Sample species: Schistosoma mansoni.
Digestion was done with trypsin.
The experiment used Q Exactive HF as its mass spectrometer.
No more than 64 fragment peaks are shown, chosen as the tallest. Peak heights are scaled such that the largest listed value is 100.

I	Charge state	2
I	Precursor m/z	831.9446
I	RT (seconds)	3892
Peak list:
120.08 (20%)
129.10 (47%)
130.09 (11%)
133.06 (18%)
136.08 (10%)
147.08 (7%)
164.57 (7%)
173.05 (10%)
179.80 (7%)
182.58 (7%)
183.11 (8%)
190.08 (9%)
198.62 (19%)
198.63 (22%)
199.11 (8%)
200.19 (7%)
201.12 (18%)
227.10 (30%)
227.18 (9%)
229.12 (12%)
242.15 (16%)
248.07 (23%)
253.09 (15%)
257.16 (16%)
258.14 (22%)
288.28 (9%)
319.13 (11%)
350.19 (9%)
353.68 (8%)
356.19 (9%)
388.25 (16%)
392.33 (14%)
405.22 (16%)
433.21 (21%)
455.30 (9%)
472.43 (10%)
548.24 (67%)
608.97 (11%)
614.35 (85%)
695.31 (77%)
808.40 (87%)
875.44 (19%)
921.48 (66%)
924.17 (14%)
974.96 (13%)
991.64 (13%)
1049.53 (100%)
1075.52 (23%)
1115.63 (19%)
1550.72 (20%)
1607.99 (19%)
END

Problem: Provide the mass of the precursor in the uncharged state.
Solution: Neutral mass: 1661.875 Da; formula: (m/z − 1.00728) × 2.

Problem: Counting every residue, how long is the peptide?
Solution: 14 residues.

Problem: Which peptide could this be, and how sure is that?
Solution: [Gln->pyro-Glu]-QAIHDFILQPEIQK, 99%

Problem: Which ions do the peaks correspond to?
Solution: imm. F (120.08), y1-H2O (129.10), y1-NH3 (130.09), internal PE-CO (199.11), internal PE (227.10), internal IL (227.18), internal LQ (242.15), internal HD (253.09), y2-H2O (257.16), y2-NH3 (258.14), y3 (388.25), a4 (405.22), b4 (433.21), b5 (548.24), y5 (614.35), b6 (695.31), b7 (808.40), b8 (921.48), b9 (1049.53), y9 (1115.63)

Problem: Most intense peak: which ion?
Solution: The peak at m/z 1049.53 is b9: the first 9 residues (QAIHDFILQ), charge 1+.

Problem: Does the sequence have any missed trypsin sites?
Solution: No.

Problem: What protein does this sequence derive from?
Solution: Endostatin domain-containing protein (A0A3Q0KKZ7), residues 351 to 364; the same sequence is also encoded elsewhere (other genes: 1).